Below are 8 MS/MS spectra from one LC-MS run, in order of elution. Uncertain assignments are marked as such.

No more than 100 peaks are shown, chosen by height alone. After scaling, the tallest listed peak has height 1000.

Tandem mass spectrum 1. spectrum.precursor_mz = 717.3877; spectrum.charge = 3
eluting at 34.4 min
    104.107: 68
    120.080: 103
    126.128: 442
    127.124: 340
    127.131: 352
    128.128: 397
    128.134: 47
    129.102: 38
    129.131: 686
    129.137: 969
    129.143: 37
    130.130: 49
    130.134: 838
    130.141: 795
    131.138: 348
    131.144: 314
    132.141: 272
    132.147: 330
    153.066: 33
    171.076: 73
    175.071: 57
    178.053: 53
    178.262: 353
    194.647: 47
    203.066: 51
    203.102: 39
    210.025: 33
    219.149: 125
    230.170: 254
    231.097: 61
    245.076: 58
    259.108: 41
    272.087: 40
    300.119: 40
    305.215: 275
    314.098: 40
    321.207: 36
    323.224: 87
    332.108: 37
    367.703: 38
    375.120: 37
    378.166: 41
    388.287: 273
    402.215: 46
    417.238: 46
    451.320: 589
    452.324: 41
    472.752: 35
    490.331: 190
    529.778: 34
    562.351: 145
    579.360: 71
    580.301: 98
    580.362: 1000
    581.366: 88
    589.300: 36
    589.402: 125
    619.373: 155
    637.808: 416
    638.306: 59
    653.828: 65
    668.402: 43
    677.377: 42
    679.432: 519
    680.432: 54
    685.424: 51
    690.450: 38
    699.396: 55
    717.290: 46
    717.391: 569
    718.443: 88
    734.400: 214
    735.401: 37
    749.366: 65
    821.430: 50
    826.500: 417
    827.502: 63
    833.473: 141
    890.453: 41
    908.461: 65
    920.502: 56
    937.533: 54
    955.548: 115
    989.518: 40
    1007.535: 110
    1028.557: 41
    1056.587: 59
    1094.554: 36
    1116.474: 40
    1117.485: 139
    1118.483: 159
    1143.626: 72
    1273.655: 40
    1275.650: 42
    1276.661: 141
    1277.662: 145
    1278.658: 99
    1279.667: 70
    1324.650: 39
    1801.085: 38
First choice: VGK(tmtpro)EDSSSTEFVEK(tmtpro)
Confidence in the match: 99%
Other possibilities: -
Precursor error: +0.6 ppm
Assigned peaks: {"120.080": "immonium F", "126.128": "tag reporter", "127.124": "tag reporter", "127.131": "tag reporter", "128.128": "tag reporter", "128.134": "tag reporter", "129.131": "tag reporter", "129.137": "tag reporter", "129.143": "tag reporter", "130.130": "tag reporter", "130.134": "tag reporter", "130.141": "tag reporter", "131.138": "tag reporter", "131.144": "tag reporter", "132.141": "tag reporter", "132.147": "tag reporter", "175.071": "internal-SS", "203.066": "internal-DS", "203.102": "internal-TE-CO", "231.097": "internal-TE", "245.076": "internal-ED", "305.215": "intact tag", "314.098": "internal-EDS-H2O", "332.108": "internal-EDS", "378.166": "internal-TEF", "417.238": "b5++", "451.320": "y1", "452.324": "y1 isotope", "490.331": "internal-GK(tmtpro)", "562.351": "y2-H2O", "580.362": "y2", "581.366": "y2 isotope", "589.300": "b9-H2O++", "589.402": "b3", "619.373": "internal-GK(tmtpro)E", "653.828": "b10-H2O++", "677.377": "internal-K(tmtpro)ED", "679.432": "y3", "680.432": "y3 isotope", "717.391": "precursor+++", "734.400": "internal-GK(tmtpro)ED", "735.401": "internal-GK(tmtpro)ED isotope", "826.500": "y4", "827.502": "y4 isotope", "833.473": "b5", "920.502": "b6", "937.533": "y5-H2O", "955.548": "y5", "989.518": "b7-H2O", "1007.535": "b7", "1056.587": "y6", "1094.554": "b8", "1143.626": "y7", "1324.650": "b10"}

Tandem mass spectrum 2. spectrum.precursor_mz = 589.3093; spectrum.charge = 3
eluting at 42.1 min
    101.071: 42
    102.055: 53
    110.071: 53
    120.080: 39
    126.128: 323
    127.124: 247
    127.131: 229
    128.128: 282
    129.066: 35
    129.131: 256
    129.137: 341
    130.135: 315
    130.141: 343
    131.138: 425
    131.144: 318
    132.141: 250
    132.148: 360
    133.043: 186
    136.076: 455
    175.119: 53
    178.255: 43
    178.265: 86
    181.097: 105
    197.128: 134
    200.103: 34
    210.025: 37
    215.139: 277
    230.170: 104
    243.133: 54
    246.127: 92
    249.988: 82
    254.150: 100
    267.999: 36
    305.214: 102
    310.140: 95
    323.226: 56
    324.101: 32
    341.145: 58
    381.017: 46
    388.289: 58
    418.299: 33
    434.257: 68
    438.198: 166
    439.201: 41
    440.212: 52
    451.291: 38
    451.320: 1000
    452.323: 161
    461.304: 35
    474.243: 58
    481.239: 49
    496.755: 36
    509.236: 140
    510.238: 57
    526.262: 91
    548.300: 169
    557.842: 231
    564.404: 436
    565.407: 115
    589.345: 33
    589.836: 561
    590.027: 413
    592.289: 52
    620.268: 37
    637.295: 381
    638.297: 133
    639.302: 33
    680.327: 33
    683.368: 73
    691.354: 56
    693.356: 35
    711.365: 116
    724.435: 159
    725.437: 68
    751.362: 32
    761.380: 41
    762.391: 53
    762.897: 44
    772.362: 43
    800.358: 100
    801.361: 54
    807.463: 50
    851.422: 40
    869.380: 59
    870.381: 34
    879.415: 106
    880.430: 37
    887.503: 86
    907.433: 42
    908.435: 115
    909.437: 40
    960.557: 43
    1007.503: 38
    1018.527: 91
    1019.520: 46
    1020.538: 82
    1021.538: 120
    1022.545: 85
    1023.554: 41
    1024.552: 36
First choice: ELPPDQAQYC(cam)IK(tmtpro)
Confidence in the match: 99%
Other possibilities: -
Precursor error: +1.1 ppm
Assigned peaks: {"101.071": "immonium Q", "102.055": "a1", "126.128": "tag reporter", "127.124": "tag reporter", "127.131": "tag reporter", "128.128": "tag reporter", "129.131": "tag reporter", "129.137": "tag reporter", "130.135": "tag reporter", "130.141": "tag reporter", "131.138": "tag reporter", "131.144": "tag reporter", "132.141": "tag reporter", "132.148": "tag reporter", "133.043": "immonium C(cam)", "136.076": "immonium Y", "215.139": "a2", "243.133": "b2", "305.214": "intact tag", "310.140": "internal-PPD", "341.145": "internal-PDQ", "438.198": "internal-PPDQ", "439.201": "internal-PPDQ isotope", "451.320": "y1", "452.323": "y1 isotope", "509.236": "internal-PPDQA", "510.238": "internal-PPDQA isotope", "564.404": "y2", "565.407": "y2 isotope", "637.295": "internal-PPDQAQ", "638.297": "internal-PPDQAQ isotope", "639.302": "internal-PPDQAQ 2nd isotope", "680.327": "b6", "724.435": "y3", "725.437": "y3 isotope", "751.362": "b7", "762.391": "y10++", "762.897": "y10++ isotope", "851.422": "a8", "879.415": "b8", "887.503": "y4"}

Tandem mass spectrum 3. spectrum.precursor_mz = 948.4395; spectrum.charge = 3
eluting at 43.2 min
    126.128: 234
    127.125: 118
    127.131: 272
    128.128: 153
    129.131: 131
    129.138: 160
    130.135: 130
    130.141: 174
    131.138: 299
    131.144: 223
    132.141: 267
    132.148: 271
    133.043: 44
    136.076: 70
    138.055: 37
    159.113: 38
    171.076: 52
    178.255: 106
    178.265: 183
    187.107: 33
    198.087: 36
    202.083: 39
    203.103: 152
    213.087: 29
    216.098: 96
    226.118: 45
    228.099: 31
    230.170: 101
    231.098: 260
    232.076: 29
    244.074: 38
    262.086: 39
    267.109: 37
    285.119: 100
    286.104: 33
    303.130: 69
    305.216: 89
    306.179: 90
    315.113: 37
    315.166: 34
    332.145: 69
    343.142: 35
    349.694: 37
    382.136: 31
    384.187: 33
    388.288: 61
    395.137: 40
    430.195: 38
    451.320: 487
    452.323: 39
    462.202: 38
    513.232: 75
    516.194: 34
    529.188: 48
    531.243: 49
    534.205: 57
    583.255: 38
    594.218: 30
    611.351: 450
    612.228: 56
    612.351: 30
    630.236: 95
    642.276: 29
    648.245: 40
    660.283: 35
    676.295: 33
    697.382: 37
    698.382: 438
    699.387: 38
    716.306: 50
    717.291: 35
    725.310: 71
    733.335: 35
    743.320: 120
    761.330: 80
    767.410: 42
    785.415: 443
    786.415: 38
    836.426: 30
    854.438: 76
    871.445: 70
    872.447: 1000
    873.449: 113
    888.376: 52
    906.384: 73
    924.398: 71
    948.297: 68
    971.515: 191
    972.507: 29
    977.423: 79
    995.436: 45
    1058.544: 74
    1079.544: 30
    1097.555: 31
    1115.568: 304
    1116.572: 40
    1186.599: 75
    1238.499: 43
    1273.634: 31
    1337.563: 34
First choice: TETSDGGLYAC(cam)TVTNSAGSVSSSC(cam)K(tmtpro)
Confidence in the match: 99%
Other possibilities: -
Precursor error: +1.6 ppm
Assigned peaks: {"126.128": "tag reporter", "127.125": "tag reporter", "127.131": "tag reporter", "128.128": "tag reporter", "129.131": "tag reporter", "129.138": "tag reporter", "130.135": "tag reporter", "130.141": "tag reporter", "131.138": "tag reporter", "131.144": "tag reporter", "132.141": "tag reporter", "132.148": "tag reporter", "133.043": "immonium C(cam)", "136.076": "immonium Y", "159.113": "internal-SV-CO", "187.107": "internal-SV", "198.087": "internal-TN-H2O", "202.083": "internal-NS", "203.103": "a2", "213.087": "b2-H2O", "216.098": "internal-TN", "231.098": "b2", "232.076": "internal-AC(cam)", "244.074": "internal-C(cam)T-H2O", "262.086": "internal-C(cam)T", "285.119": "internal-TNS-H2O", "303.130": "internal-TNS", "305.216": "intact tag", "306.179": "y2++", "315.166": "internal-VTN", "332.145": "b3", "349.694": "y3++", "395.137": "internal-YAC(cam)", "451.320": "y1", "452.323": "y1 isotope", "462.202": "internal-C(cam)TVT", "516.194": "b5-H2O", "534.205": "b5", "611.351": "y2", "612.351": "y2 isotope", "630.236": "b7-H2O", "648.245": "b7", "698.382": "y3", "699.387": "y3 isotope", "733.335": "a8", "743.320": "b8-H2O", "761.330": "b8", "767.410": "y4-H2O", "785.415": "y4", "786.415": "y4 isotope", "854.438": "y5-H2O", "872.447": "y5", "873.449": "y5 isotope", "906.384": "b9-H2O", "924.398": "b9", "971.515": "y6", "977.423": "b10-H2O", "995.436": "b10", "1058.544": "y7", "1097.555": "y8-H2O", "1115.568": "y8", "1116.572": "y8 isotope", "1186.599": "y9", "1238.499": "b12-H2O", "1273.634": "y10", "1337.563": "b13-H2O"}

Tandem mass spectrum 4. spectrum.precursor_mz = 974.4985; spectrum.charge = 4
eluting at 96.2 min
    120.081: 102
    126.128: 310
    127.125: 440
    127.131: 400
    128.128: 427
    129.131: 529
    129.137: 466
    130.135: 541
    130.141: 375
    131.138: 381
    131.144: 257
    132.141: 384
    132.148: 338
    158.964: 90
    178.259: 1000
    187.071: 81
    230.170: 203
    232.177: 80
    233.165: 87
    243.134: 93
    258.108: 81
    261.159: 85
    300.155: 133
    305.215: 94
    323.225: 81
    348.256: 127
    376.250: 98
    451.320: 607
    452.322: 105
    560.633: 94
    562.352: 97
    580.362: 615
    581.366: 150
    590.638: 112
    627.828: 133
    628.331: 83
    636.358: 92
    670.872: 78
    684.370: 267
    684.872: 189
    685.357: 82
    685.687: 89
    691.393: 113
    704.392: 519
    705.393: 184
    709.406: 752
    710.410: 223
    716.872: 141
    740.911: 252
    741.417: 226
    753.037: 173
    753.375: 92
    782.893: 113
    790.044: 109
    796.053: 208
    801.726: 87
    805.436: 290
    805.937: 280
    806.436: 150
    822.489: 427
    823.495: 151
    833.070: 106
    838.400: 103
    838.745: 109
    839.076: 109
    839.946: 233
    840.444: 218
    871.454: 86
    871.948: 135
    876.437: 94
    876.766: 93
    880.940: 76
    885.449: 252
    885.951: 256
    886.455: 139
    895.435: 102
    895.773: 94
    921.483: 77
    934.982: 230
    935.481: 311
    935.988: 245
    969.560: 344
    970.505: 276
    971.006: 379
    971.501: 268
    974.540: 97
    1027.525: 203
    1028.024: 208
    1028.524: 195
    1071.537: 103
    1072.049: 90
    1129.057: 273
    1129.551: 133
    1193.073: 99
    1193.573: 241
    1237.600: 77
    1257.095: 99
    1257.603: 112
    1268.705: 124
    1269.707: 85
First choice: (tmtpro)-AAAADHRQELIEC(cam)VAN(deam)SDEQLGELFLEEK(tmtpro)
Confidence in the match: 35%
Other possibilities: (tmtpro)-AAAADHRQELIEC(cam)VANSDEQLGELFLEEK(tmtpro) isolated at M+1 (10%)
Assigned peaks (first sequence): {"120.081": "immonium F", "126.128": "tag reporter", "127.125": "tag reporter", "127.131": "tag reporter", "128.128": "tag reporter", "129.131": "tag reporter", "129.137": "tag reporter", "130.135": "tag reporter", "130.141": "tag reporter", "131.138": "tag reporter", "131.144": "tag reporter", "132.141": "tag reporter", "132.148": "tag reporter", "187.071": "internal-AD", "233.165": "internal-LF-CO", "243.134": "internal-EL", "258.108": "internal-QE", "261.159": "internal-LF", "300.155": "internal-LGE", "305.215": "intact tag", "348.256": "a1", "376.250": "b1", "451.320": "y1", "452.322": "y1 isotope", "562.352": "y2-H2O", "580.362": "y2", "581.366": "y2 isotope", "590.638": "b13+++", "627.828": "b9++", "628.331": "b9++ isotope", "684.370": "b10++", "684.872": "b10++ isotope", "691.393": "y9++", "704.392": "b5", "705.393": "b5 isotope", "709.406": "y3", "710.410": "y3 isotope", "740.911": "b11++", "741.417": "b11++ isotope", "753.037": "b18+++", "753.375": "b18+++ isotope", "796.053": "b19+++", "805.436": "b12++", "805.937": "b12++ isotope", "806.436": "b12++ 2nd isotope", "822.489": "y4", "823.495": "y4 isotope", "838.745": "b20+++", "839.076": "b20+++ isotope", "876.437": "b21+++", "876.766": "b21+++ isotope", "885.449": "b13++", "885.951": "b13++ isotope", "886.455": "b13++ 2nd isotope", "895.435": "b22+++", "895.773": "b22+++ isotope", "934.982": "b14++", "935.481": "b14++ isotope", "935.988": "b14++ 2nd isotope", "969.560": "y5", "970.505": "b15++", "971.006": "b15++ isotope", "971.501": "b15++ 2nd isotope", "1071.537": "b17++", "1129.057": "b18++", "1129.551": "b18++ isotope", "1193.573": "b19++", "1268.705": "y8", "1269.707": "y8 isotope"}

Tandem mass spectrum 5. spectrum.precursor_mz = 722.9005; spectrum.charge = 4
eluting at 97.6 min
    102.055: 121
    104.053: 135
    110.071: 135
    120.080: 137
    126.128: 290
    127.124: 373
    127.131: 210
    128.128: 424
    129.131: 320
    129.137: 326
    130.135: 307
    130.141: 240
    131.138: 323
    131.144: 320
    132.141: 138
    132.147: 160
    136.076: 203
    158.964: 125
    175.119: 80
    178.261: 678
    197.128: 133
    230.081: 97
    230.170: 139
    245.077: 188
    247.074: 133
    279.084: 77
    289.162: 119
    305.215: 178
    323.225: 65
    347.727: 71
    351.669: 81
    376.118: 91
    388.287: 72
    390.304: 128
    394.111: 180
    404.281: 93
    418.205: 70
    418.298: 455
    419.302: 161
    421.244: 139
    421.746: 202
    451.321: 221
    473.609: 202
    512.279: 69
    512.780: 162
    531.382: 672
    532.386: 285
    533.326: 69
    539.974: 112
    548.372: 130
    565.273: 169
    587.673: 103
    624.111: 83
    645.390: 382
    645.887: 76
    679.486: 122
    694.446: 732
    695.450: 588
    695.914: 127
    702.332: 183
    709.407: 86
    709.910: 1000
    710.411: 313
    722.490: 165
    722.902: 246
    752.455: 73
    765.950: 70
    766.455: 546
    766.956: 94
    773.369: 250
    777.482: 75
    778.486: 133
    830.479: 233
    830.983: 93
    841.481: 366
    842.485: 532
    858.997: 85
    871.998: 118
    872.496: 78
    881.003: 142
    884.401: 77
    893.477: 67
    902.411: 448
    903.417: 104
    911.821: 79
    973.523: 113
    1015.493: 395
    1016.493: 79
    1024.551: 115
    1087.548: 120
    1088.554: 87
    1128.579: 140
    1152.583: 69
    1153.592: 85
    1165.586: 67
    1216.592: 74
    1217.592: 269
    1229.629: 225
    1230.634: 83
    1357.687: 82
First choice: (tmtpro)-VEK(tmtpro)D(-h2o)LNELQTLIEAHFENR
Confidence in the match: 80%
Other possibilities: -
Assigned peaks: {"102.055": "immonium E", "110.071": "immonium H", "120.080": "immonium F", "126.128": "tag reporter", "127.124": "tag reporter", "127.131": "tag reporter", "128.128": "tag reporter", "129.131": "tag reporter", "129.137": "tag reporter", "130.135": "tag reporter", "130.141": "tag reporter", "131.138": "tag reporter", "131.144": "tag reporter", "132.141": "tag reporter", "132.147": "tag reporter", "175.119": "y1", "289.162": "y2", "305.215": "intact tag", "351.669": "y5++", "404.281": "b1", "418.205": "y3", "533.326": "b2", "565.273": "y4", "645.390": "b6++", "645.887": "b6++ isotope", "702.332": "y5", "709.910": "b7++", "710.411": "b7++ isotope", "722.902": "precursor++++", "766.455": "b8++", "766.956": "b8++ isotope", "773.369": "y6", "830.479": "b9++", "830.983": "b9++ isotope", "871.998": "b10-H2O++", "872.496": "b10-H2O++ isotope", "881.003": "b10++", "884.401": "y7-H2O", "902.411": "y7", "903.417": "y7 isotope", "1015.493": "y8", "1016.493": "y8 isotope", "1128.579": "y9", "1229.629": "y10", "1230.634": "y10 isotope", "1357.687": "y11"}

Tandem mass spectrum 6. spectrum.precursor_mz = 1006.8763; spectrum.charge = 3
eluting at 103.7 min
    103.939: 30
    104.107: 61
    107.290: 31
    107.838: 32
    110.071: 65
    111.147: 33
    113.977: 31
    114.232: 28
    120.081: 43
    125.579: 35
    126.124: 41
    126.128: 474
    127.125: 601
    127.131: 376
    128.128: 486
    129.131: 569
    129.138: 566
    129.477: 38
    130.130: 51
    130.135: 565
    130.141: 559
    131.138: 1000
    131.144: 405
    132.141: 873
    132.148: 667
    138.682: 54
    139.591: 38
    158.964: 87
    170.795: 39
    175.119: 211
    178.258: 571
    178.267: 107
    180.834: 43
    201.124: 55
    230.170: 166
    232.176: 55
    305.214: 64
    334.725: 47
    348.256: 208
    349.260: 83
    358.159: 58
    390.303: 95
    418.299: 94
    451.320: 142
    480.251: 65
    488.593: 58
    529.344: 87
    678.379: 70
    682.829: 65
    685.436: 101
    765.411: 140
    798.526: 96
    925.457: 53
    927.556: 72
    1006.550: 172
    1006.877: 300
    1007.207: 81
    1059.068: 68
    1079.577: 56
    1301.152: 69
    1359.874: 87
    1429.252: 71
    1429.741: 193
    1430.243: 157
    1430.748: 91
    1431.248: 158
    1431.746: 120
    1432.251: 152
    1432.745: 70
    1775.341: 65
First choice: (tmtpro)-LMESHGFEEYMK(tmtpro)ELGVGLALR isolated at M+1
Confidence in the match: 99%
Other possibilities: -
Assigned peaks: {"110.071": "immonium H", "120.081": "immonium F", "126.124": "tag reporter", "126.128": "tag reporter", "127.125": "tag reporter", "127.131": "tag reporter", "128.128": "tag reporter", "129.131": "tag reporter", "129.138": "tag reporter", "130.130": "tag reporter", "130.135": "tag reporter", "130.141": "tag reporter", "131.138": "tag reporter", "131.144": "tag reporter", "132.141": "tag reporter", "132.148": "tag reporter", "175.119": "y1", "305.214": "intact tag", "390.303": "a1", "418.299": "b1", "480.251": "b6++", "529.344": "y5", "678.379": "b3", "682.829": "b9++", "685.436": "y7", "765.411": "b4", "798.526": "y8", "927.556": "y9", "1359.874": "y10"}

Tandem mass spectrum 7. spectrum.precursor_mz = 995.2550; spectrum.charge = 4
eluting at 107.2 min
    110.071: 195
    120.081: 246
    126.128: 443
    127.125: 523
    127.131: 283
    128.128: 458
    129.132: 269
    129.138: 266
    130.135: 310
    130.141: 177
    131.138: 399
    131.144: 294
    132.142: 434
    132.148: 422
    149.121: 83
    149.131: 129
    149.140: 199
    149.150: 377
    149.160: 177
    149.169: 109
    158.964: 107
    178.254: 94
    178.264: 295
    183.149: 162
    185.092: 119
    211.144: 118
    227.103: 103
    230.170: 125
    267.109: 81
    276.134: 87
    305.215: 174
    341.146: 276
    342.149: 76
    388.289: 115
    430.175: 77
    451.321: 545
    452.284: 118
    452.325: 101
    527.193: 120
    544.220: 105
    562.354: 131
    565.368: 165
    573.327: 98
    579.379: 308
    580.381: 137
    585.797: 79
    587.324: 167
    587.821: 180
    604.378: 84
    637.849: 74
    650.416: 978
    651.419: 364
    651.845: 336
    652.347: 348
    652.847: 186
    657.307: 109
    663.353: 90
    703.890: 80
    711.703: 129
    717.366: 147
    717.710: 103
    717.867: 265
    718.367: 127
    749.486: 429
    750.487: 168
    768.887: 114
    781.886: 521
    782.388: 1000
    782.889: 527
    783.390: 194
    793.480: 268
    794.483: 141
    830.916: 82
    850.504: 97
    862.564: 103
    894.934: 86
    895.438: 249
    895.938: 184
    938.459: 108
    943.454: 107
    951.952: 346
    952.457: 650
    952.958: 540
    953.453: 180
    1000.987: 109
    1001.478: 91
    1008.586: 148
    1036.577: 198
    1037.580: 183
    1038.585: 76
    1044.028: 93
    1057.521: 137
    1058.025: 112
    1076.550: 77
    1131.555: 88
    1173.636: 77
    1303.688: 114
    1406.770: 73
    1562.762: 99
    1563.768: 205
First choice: (tmtpro)-FILDGWHEMEPEN(deam)PLFQPSPSMNNLVAQK(tmtpro)
Confidence in the match: 65%
Other possibilities: (tmtpro)-FILDGWHEMEPENPLFQPSPSMN(deam)NLVAQK(tmtpro) (10%); (tmtpro)-FILDGWHEMEPENPLFQPSPSMNN(deam)LVAQK(tmtpro) (10%); (tmtpro)-FILDGWHEMEPENPLFQ(deam)PSPSMNNLVAQK(tmtpro) (5%)
Assigned peaks (first sequence): {"110.071": "immonium H", "120.081": "immonium F", "126.128": "tag reporter", "127.125": "tag reporter", "127.131": "tag reporter", "128.128": "tag reporter", "129.132": "tag reporter", "129.138": "tag reporter", "130.135": "tag reporter", "130.141": "tag reporter", "131.138": "tag reporter", "131.144": "tag reporter", "132.142": "tag reporter", "132.148": "tag reporter", "183.149": "internal-PL-CO", "185.092": "internal-PS", "211.144": "internal-PL", "227.103": "internal-EP", "267.109": "internal-HE", "276.134": "internal-FQ", "305.215": "intact tag", "430.175": "internal-PSMN", "451.321": "y1", "452.284": "b1", "452.325": "y1 isotope", "527.193": "internal-HEME", "544.220": "internal-PSMNN", "562.354": "y2-NH3", "565.368": "b2", "579.379": "y2", "580.381": "y2 isotope", "587.324": "b7++", "587.821": "b7++ isotope", "650.416": "y3", "651.419": "y3 isotope", "651.845": "b8++", "652.347": "b8++ isotope", "652.847": "b8++ 2nd isotope", "657.307": "internal-PSMNNL", "717.366": "b9++", "749.486": "y4", "750.487": "y4 isotope", "781.886": "b10++", "793.480": "b4", "794.483": "b4 isotope", "850.504": "b5", "862.564": "y5", "894.934": "b12++", "943.454": "b13-H2O++", "952.457": "b13++", "952.958": "b13++ isotope", "953.453": "b13++ 2nd isotope", "1000.987": "b14++", "1008.586": "a6", "1036.577": "b6", "1037.580": "b6 isotope", "1038.585": "b6 2nd isotope", "1057.521": "b15++", "1058.025": "b15++ isotope", "1173.636": "b7", "1562.762": "b10"}

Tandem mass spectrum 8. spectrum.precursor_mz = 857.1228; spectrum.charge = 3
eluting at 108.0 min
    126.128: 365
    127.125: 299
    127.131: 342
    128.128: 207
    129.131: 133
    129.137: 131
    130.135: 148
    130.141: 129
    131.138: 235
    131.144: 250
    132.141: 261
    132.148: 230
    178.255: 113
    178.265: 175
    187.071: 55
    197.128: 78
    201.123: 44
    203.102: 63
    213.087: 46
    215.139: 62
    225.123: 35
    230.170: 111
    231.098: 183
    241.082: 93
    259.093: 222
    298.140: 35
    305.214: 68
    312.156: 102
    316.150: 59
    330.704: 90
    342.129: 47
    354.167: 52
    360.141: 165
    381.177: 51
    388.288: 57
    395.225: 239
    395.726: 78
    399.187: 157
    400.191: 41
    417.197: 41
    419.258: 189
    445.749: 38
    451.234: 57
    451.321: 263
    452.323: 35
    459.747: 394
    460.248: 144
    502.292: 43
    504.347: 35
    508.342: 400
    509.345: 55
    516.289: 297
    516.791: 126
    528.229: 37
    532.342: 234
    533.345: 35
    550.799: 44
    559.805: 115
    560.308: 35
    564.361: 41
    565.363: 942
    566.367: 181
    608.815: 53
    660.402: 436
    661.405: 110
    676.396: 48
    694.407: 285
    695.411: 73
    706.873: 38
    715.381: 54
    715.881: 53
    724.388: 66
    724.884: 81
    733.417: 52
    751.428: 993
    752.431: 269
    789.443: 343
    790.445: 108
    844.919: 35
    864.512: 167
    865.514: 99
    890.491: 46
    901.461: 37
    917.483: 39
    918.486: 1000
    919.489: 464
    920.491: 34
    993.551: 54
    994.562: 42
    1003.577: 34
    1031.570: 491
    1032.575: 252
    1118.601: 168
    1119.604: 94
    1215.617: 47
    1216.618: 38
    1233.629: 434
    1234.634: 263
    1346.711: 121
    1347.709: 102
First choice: (tmtpro)-NLQEEISDLTEQ(deam)LGEGGK(tmtpro)
Confidence in the match: 99%
Other possibilities: -
Precursor error: +1.9 ppm
Assigned peaks: {"126.128": "tag reporter", "127.125": "tag reporter", "127.131": "tag reporter", "128.128": "tag reporter", "129.131": "tag reporter", "129.137": "tag reporter", "130.135": "tag reporter", "130.141": "tag reporter", "131.138": "tag reporter", "131.144": "tag reporter", "132.141": "tag reporter", "132.148": "tag reporter", "187.071": "internal-GE", "197.128": "internal-LT-H2O", "201.123": "internal-IS", "203.102": "internal-TE-CO", "213.087": "internal-TE-H2O", "215.139": "internal-LT", "231.098": "internal-TE", "241.082": "internal-EE-H2O", "259.093": "internal-EE", "298.140": "internal-ISD-H2O", "305.214": "intact tag", "316.150": "internal-ISD", "342.129": "internal-TEQ(deam)-H2O", "360.141": "internal-TEQ(deam)", "417.197": "internal-SDLT", "419.258": "b1", "451.321": "y1", "452.323": "y1 isotope", "504.347": "a2", "508.342": "y2", "509.345": "y2 isotope", "532.342": "b2", "533.345": "b2 isotope", "565.363": "y3", "566.367": "y3 isotope", "660.402": "b3", "661.405": "b3 isotope", "676.396": "y4-H2O", "694.407": "y4", "695.411": "y4 isotope", "733.417": "y5-H2O", "751.428": "y5", "752.431": "y5 isotope", "789.443": "b4", "790.445": "b4 isotope", "864.512": "y6", "865.514": "y6 isotope", "890.491": "a5", "901.461": "b5-NH3", "918.486": "b5", "919.489": "b5 isotope", "920.491": "b5 2nd isotope", "993.551": "y7", "994.562": "y7 isotope", "1003.577": "a6", "1031.570": "b6", "1032.575": "b6 isotope", "1118.601": "b7", "1119.604": "b7 isotope", "1215.617": "b8-H2O", "1216.618": "b8-H2O isotope", "1233.629": "b8", "1234.634": "b8 isotope", "1346.711": "b9", "1347.709": "b9 isotope"}

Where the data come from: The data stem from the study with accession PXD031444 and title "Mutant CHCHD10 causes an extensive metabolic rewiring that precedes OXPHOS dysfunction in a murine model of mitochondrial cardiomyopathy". The sample analysed here came from Mus musculus. Experimental condition: material: heart. Cleavage enzyme: trypsin. Measured on Orbitrap Fusion Lumos (HCD).